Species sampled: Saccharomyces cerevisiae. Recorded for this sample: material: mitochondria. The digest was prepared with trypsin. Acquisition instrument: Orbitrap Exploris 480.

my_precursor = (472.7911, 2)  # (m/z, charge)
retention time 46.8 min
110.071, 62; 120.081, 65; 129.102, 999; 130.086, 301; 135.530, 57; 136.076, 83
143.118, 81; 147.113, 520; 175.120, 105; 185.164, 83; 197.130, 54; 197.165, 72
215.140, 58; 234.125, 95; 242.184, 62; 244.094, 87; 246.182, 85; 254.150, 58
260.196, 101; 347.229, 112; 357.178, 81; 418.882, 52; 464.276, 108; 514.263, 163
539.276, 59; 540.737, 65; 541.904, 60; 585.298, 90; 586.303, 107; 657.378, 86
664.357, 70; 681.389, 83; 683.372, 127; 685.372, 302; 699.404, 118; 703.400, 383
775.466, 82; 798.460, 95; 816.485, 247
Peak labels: 147.113 is y1 +K, 246.182 is y2 +V, 347.229 is y3 +T, 703.400 is y6 +D[Carbamidomethyl]AI, 816.485 is y7 +I, 242.184 is b2 +KI, 699.404 is b6, 129.102 is y1-H2O, 130.086 is y1-NH3, 681.389 is b6-H2O, 464.276 is parent-NH3^2, 357.178 is internal-ID[Carbamidomethyl]A
Candidate peptides:
1. KID[Carbamidomethyl]AITVK [70%]
2. another sequence or form [30%]
Measured neutral mass: 943.568 Da